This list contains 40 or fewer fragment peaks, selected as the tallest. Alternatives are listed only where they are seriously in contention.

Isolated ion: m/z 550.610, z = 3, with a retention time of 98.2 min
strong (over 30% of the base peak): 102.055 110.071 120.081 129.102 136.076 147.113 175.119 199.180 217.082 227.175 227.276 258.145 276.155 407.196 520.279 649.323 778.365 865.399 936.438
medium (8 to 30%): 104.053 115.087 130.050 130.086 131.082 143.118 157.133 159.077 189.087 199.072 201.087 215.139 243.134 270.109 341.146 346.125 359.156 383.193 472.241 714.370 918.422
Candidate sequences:
1) LIESAAEASEELMEK: fairly high
Mods: none
Elemental formula: C69H116N16O28S
Calculated mass: 1648.7866 Da
Share of listed intensity explained: 71%
Precursor neutral mass: 1648.808 Da
Cleavage: one end was not made by the enzyme
Stretches of unproven order: E3-E7
Assigned peaks: 102.055 is E immonium; 104.053 is M immonium; 129.102 is y1-H2O; 130.086 is y1-NH3; 131.082 is internal SA-CO; 147.113 is y1; 159.077 is internal SA; 189.087 is internal ES-CO; 199.072 is internal ES-H2O; 199.180 is a2; 201.087 is internal AE; 215.139 is internal IE-CO; 217.082 is internal ES; 227.175 is b2; 243.134 is internal IE; 258.145 is y2-H2O; 276.155 is y2; 346.125 is internal SEE; 359.156 is internal ESAA; 407.196 is y3; 520.279 is y4; 649.323 is y5; 714.370 is b7; 778.365 is y6; 865.399 is y7; 918.422 is y8-H2O; 936.438 is y8

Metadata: Enzyme used for proteolysis: trypsin. Peptide fragmentation: HCD.